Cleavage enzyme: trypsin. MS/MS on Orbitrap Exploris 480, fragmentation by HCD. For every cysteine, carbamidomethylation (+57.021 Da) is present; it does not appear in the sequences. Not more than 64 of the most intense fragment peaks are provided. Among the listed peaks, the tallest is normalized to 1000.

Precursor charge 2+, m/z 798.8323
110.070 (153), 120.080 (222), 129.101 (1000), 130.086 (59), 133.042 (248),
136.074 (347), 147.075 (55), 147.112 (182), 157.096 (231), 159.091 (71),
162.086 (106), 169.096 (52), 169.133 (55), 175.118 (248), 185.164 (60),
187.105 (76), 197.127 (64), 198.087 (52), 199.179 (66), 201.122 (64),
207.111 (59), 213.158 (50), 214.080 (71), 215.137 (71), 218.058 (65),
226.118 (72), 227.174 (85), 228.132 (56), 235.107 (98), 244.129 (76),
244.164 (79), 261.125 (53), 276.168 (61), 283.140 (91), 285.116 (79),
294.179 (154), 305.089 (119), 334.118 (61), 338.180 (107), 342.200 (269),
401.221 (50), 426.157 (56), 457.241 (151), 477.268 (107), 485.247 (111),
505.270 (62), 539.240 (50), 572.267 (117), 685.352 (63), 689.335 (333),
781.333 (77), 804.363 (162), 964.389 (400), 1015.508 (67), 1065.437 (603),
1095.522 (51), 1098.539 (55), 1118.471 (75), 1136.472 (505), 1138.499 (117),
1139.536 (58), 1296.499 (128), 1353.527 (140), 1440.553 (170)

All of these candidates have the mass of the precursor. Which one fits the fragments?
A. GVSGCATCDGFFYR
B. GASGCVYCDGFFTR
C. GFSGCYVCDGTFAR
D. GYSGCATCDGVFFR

A, that is, GVSGCATCDGFFYR.

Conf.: 99%
Fragment matches: y1 +R 175.118, y2 +Y 338.180, y3 +F 485.247, y5 +GF 689.335, y6 +D 804.363, y7 +C 964.389, y8 +T 1065.437, y9 +A 1136.472, y10 +C 1296.499, y11 +G 1353.527, y12 +S 1440.553, b2 +GV 157.096, b3 +S 244.129, y9-H2O 1118.471, b3-H2O 226.118, b4-H2O 283.140, a2 129.101, internal-VS-H2O 169.096, internal-VS 187.105, internal-GC 218.058, internal-SGC 305.089, immonium F 120.080, immonium C(cam) 133.042, immonium Y 136.074